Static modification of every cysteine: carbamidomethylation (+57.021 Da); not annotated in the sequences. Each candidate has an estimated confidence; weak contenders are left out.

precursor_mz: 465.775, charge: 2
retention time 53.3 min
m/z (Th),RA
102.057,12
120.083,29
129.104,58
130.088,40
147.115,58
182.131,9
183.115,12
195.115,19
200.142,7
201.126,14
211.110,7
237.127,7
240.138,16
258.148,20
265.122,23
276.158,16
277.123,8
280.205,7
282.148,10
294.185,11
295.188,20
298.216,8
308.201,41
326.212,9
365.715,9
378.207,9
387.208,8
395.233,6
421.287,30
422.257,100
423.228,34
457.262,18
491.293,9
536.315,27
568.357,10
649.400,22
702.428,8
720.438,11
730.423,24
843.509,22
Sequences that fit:
#1 [Gln->pyro-Glu]-QLVALFEK | fair, 70%
#2 [Gln->pyro-Glu]-QVLALFEK | speculative, 25%
The peaks leave doubt about the order of one residue pair.
Measured neutral mass: 929.535 Da
Peak identities for the leading candidate: y1-18 (129.104), y1 (147.115), y1-17 (130.088), y3 (423.228), imm(F) (120.083), y4 (536.315), y2-18 (258.148), prec-17(2+) (457.262), y2 (276.158), imm(E) (102.057), b4-17 (378.207), b5-17 (491.293), b4 (395.233)

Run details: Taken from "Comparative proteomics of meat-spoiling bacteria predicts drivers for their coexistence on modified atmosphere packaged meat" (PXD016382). The sample: material: bacterial cells; medium: meat simulation medium; time: exponential growth phase. Cleavage enzyme: trypsin. The measurements used Q Exactive HF-X as the mass spectrometer and HCD for fragmentation.